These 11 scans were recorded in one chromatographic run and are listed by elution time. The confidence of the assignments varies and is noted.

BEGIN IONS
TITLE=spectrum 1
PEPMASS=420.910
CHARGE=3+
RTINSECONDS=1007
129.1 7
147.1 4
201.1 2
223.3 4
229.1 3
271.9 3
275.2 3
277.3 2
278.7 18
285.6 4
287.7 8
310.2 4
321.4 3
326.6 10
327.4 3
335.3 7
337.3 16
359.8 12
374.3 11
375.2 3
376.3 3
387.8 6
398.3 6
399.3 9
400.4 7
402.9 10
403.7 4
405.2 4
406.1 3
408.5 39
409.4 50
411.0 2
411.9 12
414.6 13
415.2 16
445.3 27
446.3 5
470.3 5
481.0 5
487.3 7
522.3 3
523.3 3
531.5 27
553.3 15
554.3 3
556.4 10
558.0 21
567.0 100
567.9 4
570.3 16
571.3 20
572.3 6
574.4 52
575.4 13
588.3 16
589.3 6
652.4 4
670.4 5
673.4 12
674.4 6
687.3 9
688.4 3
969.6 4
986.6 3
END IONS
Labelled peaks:
147.1 → y1+
275.2 → y2+
374.3 → y3+
445.3 → y4+
223.3 → y4++
574.4 → y5+
287.7 → y5++
673.4 → y6+
337.3 → y6++
387.8 → y7++
481.0 → y9++
531.5 → y10++
567.0 → y11++
487.3 → b5+
588.3 → b6+
687.3 → b7+
408.5 → b8++
986.6 → b10+
129.1 → y1-H2O+
470.3 → b5-NH3+
570.3 → b6-H2O+
558.0 → b11++ or y11-H2O++
415.2 → parent-H2O+++
375.2 → y3+ 13C
446.3 → y4+ 13C
575.4 → y5+ 13C
589.3 → b6+ 13C
674.4 → y6+ 13C
688.4 → b7+ 13C
Candidates, best first:
#1 KATDATVEAVKK | 0.99
Modifications: none; Backbone bonds with an ion: 10 of 11; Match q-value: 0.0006; Taxon: Butyrivibrio fibrisolvens

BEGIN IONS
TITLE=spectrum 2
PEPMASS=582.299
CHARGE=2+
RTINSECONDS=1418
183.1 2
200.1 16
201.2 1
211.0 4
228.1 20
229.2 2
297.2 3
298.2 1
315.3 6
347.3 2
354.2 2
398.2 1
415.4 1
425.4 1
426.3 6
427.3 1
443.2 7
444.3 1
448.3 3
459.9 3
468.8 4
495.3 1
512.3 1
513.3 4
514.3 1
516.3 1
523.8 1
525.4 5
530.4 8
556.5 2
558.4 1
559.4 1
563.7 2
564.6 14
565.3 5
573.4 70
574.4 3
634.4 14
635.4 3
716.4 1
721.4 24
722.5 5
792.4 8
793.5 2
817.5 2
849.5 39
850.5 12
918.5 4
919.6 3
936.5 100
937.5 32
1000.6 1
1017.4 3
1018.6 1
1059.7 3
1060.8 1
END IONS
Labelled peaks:
347.3 → y3+
448.3 → y4+
634.4 → y6+
721.4 → y7+
792.4 → y8+
849.5 → y9+
936.5 → y10+
468.8 → y10++
525.4 → y11++
228.1 → b2+
315.3 → b3+
443.2 → b5+
530.4 → b6+
817.5 → b9+
1017.4 → b11+
918.5 → y10-H2O+
459.9 → y10-H2O++
211.0 → b2-NH3+
297.2 → b3-H2O+
426.3 → b5-NH3+
513.3 → b6-NH3+
200.1 → a2+
573.4 → parent-H2O++
427.3 → b5-NH3+ 13C
444.3 → b5+ 13C
514.3 → b6-NH3+ 13C
635.4 → y6+ 13C
722.5 → y7+ 13C
793.5 → y8+ 13C
850.5 → y9+ 13C
937.5 → y10+ 13C
1018.6 → b11+ 13C
Candidates, best first:
#1 NLSGASGETSLK | 0.99
Modifications: none; Backbone bonds with an ion: 9 of 11; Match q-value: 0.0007; Taxon: Butyrivibrio fibrisolvens

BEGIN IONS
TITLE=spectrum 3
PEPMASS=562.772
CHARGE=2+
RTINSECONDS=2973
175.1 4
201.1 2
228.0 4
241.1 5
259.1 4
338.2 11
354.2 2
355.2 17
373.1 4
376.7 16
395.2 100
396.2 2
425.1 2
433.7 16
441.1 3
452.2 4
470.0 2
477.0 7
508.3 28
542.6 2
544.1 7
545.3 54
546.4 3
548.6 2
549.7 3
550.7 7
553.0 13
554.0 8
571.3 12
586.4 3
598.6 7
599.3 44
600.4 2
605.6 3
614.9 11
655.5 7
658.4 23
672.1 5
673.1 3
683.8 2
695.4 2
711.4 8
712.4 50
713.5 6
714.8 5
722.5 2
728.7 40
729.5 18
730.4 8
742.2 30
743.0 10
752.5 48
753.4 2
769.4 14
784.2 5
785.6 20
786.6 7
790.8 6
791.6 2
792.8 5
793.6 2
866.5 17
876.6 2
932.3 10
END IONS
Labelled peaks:
175.1 → y1+
338.2 → y2+
395.2 → y3+
508.3 → y4+
655.5 → y5+
752.5 → y6+
376.7 → y6++
866.5 → y7+
433.7 → y7++
259.1 → b2+
373.1 → b3+
241.1 → b2-H2O+
355.2 → b3-H2O+
452.2 → b4-H2O+
599.3 → b5-H2O+
712.4 → b6-H2O+
769.4 → b7-H2O+
396.2 → y3+ 13C
753.4 → y6+ 13C
Candidates, best first:
#1 EENPFLGYR | 0.99
Modifications: none; Backbone bonds with an ion: 7 of 8; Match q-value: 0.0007; Taxon: Butyrivibrio fibrisolvens

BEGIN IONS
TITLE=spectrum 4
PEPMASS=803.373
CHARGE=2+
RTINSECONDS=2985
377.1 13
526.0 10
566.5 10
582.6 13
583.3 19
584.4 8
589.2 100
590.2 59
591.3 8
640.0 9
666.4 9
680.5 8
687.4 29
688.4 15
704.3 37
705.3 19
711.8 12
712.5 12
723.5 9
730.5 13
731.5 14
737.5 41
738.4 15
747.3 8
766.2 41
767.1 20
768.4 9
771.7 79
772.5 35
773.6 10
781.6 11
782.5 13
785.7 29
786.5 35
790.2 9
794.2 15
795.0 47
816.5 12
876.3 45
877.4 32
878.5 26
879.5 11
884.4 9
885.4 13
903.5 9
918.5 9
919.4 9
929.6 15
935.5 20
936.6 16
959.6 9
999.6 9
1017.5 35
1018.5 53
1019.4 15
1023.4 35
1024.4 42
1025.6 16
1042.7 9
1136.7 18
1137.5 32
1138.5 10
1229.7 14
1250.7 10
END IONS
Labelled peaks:
377.1 → y3+
589.2 → y5+
704.3 → y6+
876.3 → y8+
1023.4 → y9+
583.3 → b6+
730.5 → b7+
1017.5 → b10+
1229.7 → b12+
884.4 → b9-H2O+
794.2 → parent-H2O++
584.4 → b6+ 13C
705.3 → y6+ 13C
877.4 → y8+ 13C
Candidates, best first:
#1 VGAELLM(+15.99)ATDPDSDR | 0.90
Modifications: oxidation on M7; Backbone bonds with an ion: 5 of 14; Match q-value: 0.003; Taxon: Butyrivibrio fibrisolvens

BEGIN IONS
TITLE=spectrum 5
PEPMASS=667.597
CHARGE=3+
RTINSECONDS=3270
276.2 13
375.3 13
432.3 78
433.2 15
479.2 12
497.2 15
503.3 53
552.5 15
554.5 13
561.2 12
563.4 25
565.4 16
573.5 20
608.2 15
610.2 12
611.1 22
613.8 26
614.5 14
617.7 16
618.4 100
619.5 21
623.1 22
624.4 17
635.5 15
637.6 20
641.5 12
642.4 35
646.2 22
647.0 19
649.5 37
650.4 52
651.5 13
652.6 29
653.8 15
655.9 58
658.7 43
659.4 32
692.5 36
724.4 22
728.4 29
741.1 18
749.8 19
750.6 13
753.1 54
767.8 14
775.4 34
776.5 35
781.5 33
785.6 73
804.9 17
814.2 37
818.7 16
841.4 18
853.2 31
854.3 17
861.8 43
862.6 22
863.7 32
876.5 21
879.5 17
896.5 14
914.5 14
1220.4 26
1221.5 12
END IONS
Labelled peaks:
276.2 → y2+
375.3 → y3+
432.3 → y4+
503.3 → y5+
618.4 → y6+
781.5 → y7+
896.5 → y8+
563.4 → y10++
613.8 → y11++
753.1 → y13++
818.7 → y14++
861.8 → y15++
497.2 → b4+
775.4 → b6+
876.5 → b7+
1220.4 → b10+
692.5 → b11++
749.8 → b12++
785.6 → b13++
814.2 → b14++
863.7 → b15++
479.2 → b4-H2O+
776.5 → b13-H2O++
804.9 → b14-H2O++
433.2 → y4+ 13C
619.5 → y6+ 13C
1221.5 → b10+ 13C
Candidates, best first:
#1 DYSMYDTDNDYDAGVTR | 0.99
Modifications: none; Backbone bonds with an ion: 12 of 16; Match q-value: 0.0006; Taxon: Butyrivibrio fibrisolvens

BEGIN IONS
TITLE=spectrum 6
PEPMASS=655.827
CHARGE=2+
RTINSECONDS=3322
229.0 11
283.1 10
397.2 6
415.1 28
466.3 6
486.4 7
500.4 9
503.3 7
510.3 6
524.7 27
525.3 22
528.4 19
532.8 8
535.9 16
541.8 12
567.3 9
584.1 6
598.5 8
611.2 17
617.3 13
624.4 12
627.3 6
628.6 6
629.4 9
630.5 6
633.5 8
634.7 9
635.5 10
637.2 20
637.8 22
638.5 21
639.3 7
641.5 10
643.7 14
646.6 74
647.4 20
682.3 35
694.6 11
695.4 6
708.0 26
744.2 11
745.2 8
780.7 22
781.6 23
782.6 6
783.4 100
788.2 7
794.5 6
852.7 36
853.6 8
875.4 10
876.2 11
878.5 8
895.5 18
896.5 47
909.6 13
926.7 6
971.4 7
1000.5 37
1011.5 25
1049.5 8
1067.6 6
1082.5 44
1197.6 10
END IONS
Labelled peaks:
466.3 → y4+
567.3 → y5+
682.3 → y6+
783.4 → y7+
896.5 → y8+
1011.5 → y9+
1082.5 → y10+
541.8 → y10++
1197.6 → y11+
229.0 → b2+
415.1 → b4+
528.4 → b5+
629.4 → b6+
744.2 → b7+
878.5 → y8-H2O+
532.8 → y10-H2O++
397.2 → b4-H2O+
510.3 → b5-H2O+
500.4 → a5+
646.6 → parent-H2O++
Candidates, best first:
#1 IDADLTDTFTAK | 0.99
Modifications: none; Backbone bonds with an ion: 8 of 11; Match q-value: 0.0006; Taxon: Butyrivibrio fibrisolvens

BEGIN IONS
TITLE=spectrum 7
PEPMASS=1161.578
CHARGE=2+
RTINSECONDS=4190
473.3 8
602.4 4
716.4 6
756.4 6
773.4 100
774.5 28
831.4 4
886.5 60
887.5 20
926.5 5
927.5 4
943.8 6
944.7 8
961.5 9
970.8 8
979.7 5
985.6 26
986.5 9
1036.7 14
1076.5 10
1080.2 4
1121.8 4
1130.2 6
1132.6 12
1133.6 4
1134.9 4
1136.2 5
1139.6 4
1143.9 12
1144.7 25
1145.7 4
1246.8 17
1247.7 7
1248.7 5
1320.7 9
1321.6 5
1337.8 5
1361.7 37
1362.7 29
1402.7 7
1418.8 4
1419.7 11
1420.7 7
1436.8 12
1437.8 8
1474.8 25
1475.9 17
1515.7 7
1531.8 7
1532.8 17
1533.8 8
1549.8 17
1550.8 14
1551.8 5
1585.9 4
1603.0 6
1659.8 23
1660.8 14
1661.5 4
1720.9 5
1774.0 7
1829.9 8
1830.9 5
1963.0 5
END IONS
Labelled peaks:
473.3 → y4+
602.4 → y5+
716.4 → y6+
773.4 → y7+
886.5 → y8+
985.6 → y9+
1132.6 → y10+
1246.8 → y11+
1361.7 → y12+
1474.8 → y13+
1603.0 → y14+
1659.8 → y15+
1829.9 → y17+
979.7 → y18++
1036.7 → y19++
1080.2 → y20++
961.5 → b9+
1076.5 → b10+
1337.8 → b12+
1436.8 → b13+
1549.8 → b14+
1720.9 → b16+
1963.0 → b18+
756.4 → y7-NH3+
1585.9 → y14-NH3+
831.4 → b8-NH3+
1320.7 → b12-NH3+
1418.8 → b13-H2O+
1419.7 → b13-NH3+
1531.8 → b14-H2O+
1532.8 → b14-NH3+
774.5 → y7+ 13C
887.5 → y8+ 13C
986.5 → y9+ 13C
1133.6 → y10+ 13C
1247.7 → y11+ 13C
1321.6 → b12-NH3+ 13C
1362.7 → y12+ 13C
1420.7 → b13-NH3+ 13C
1437.8 → b13+ 13C
1475.9 → y13+ 13C
1533.8 → b14-NH3+ 13C
1550.8 → b14+ 13C
1660.8 → y15+ 13C
1830.9 → y17+ 13C
Candidates, best first:
#1 YSNQGLGQIDNFVIGNEINAR | 0.99
Modifications: none; Backbone bonds with an ion: 17 of 20; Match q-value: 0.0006; Taxon: Butyrivibrio fibrisolvens

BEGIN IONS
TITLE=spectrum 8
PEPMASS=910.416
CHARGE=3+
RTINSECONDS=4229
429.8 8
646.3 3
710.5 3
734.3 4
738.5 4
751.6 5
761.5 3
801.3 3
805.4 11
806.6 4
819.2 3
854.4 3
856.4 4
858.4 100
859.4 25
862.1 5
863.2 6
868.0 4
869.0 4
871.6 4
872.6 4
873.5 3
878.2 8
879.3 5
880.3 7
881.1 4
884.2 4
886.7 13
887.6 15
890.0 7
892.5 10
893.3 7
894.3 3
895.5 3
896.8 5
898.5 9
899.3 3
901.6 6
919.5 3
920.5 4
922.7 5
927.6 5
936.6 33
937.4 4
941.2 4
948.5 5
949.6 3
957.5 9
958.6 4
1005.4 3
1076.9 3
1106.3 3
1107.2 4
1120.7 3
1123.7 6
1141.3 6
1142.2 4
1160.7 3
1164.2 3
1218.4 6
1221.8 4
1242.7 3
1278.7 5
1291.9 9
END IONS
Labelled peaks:
646.3 → y5+
761.5 → y6+
858.4 → y7+
429.8 → y7++
957.5 → y8+
734.3 → b7+
919.5 → b9+
1218.4 → b11+
805.4 → b14++
886.7 → b15++
936.6 → b16++
859.4 → y7+ 13C
958.6 → y8+ 13C
Candidates, best first:
#1 GMVEDSDGKWIEFDYVPDETQIR | 0.90
Modifications: none; Backbone bonds with an ion: 8 of 22; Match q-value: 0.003; Taxon: Butyrivibrio fibrisolvens

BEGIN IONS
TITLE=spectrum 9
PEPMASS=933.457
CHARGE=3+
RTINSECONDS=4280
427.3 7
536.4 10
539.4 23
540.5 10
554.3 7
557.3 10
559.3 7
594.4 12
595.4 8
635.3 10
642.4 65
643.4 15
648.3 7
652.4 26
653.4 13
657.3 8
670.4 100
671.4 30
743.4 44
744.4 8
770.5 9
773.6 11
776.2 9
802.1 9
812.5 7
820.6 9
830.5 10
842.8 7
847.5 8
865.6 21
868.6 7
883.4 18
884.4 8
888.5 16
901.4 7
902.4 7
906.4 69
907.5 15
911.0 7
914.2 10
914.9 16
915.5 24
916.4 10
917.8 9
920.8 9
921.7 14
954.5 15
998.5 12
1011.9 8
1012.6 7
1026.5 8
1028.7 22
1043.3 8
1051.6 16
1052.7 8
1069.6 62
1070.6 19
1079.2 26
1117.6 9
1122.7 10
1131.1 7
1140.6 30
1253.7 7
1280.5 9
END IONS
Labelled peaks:
642.4 → y5+
743.4 → y6+
906.4 → y7+
1069.6 → y8+
1140.6 → y9+
1253.7 → y10+
914.9 → y15++
1011.9 → y17++
648.3 → b7+
1117.6 → b11+
559.3 → b11++
652.4 → b13++
773.6 → b15++
865.6 → b17++
1028.7 → b19++
1079.2 → b20++
888.5 → y7-H2O+
954.5 → y16-H2O++
643.4 → y5+ 13C
744.4 → y6+ 13C
907.5 → y7+ 13C
1070.6 → y8+ 13C
Candidates, best first:
#1 ASSSSDIKPPM(+15.99)ADELLAYYTPEQLR | 0.99
Modifications: oxidation on M11; Backbone bonds with an ion: 11 of 24; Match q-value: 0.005; Taxon: Butyrivibrio fibrisolvens

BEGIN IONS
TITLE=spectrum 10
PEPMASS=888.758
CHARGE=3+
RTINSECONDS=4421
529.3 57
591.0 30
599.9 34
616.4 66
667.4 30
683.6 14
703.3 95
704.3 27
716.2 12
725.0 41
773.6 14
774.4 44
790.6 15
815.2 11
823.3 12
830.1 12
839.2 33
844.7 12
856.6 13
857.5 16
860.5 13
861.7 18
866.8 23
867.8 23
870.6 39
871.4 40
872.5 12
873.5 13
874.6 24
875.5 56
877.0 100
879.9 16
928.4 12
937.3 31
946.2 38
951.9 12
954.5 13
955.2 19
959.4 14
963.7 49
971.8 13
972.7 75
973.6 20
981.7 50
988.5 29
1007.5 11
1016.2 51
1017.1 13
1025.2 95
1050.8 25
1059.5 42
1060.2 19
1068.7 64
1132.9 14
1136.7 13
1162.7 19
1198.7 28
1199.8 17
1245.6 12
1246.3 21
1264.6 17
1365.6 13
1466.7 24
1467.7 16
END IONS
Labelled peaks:
529.3 → y5+
616.4 → y6+
703.3 → y7+
774.4 → y8+
875.5 → y9+
988.5 → y10+
1198.7 → y12+
599.9 → y12++
1264.6 → b11+
1365.6 → b12+
683.6 → b12++
1466.7 → b13+
839.2 → b15++
946.2 → b17++
981.7 → b18++
1025.2 → b19++
1068.7 → b20++
873.5 → b8-H2O+
725.0 → b13-H2O++
773.6 → b14-H2O++
830.1 → b15-H2O++
972.7 → b18-H2O++
1016.2 → b19-H2O++
1059.5 → b20-H2O++
1245.6 → y23++ or b24++
704.3 → y7+ 13C
1199.8 → y12+ 13C
1467.7 → b13+ 13C
Candidates, best first:
#1 SSM(+15.99)LDHGFMEITTPILTASSPEGAR | 0.45
#2 SSMLDHGFM(+15.99)EITTPILTASSPEGAR | 0.40
Taxon: Butyrivibrio fibrisolvens

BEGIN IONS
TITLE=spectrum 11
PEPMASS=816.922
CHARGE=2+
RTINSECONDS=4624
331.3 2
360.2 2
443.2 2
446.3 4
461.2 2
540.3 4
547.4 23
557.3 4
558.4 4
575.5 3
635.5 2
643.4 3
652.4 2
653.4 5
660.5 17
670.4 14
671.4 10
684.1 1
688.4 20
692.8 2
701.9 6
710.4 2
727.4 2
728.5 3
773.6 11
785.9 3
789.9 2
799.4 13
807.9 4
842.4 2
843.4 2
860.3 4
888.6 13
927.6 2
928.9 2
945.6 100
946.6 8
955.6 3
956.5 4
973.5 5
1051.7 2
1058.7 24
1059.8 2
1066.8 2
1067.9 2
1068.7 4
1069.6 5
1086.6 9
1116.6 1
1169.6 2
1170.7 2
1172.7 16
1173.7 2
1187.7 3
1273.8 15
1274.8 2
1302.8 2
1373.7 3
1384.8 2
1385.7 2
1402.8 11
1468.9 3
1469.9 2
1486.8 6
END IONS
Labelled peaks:
331.3 → y3+
446.3 → y4+
547.4 → y5+
660.5 → y6+
773.6 → y7+
888.6 → y8+
945.6 → y9+
1058.7 → y10+
1172.7 → y11+
1273.8 → y12+
1402.8 → y13+
701.9 → y13++
360.2 → b3+
461.2 → b4+
688.4 → b6+
860.3 → b8+
973.5 → b9+
1086.6 → b10+
1187.7 → b11+
1302.8 → b12+
1373.7 → b13+
1486.8 → b14+
643.4 → y6-NH3+
927.6 → y9-H2O+
1384.8 → y13-H2O+
1385.7 → y13-NH3+
443.2 → b4-H2O+
557.3 → b5-H2O+
670.4 → b6-H2O+
727.4 → b7-H2O+
728.5 → b7-NH3+
842.4 → b8-H2O+
843.4 → b8-NH3+
955.6 → b9-H2O+
956.5 → b9-NH3+
1068.7 → b10-H2O+
1069.6 → b10-NH3+
1169.6 → b11-H2O+
1468.9 → b14-H2O+
807.9 → parent-H2O++
946.6 → y9+ 13C
1059.8 → y10+ 13C
1173.7 → y11+ 13C
1274.8 → y12+ 13C
Candidates, best first:
#1 TEETNLGDLITDAIK | 0.99
Modifications: none; Backbone bonds with an ion: 13 of 14; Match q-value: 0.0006; Taxon: Butyrivibrio fibrisolvens

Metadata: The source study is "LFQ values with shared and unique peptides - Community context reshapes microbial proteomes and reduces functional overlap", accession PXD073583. Recorded for this sample: medium: YCFA medium. The digestion used trypsin. Dissociation method: CID. Low-resolution MS/MS; allow 0.5 m/z on fragment masses.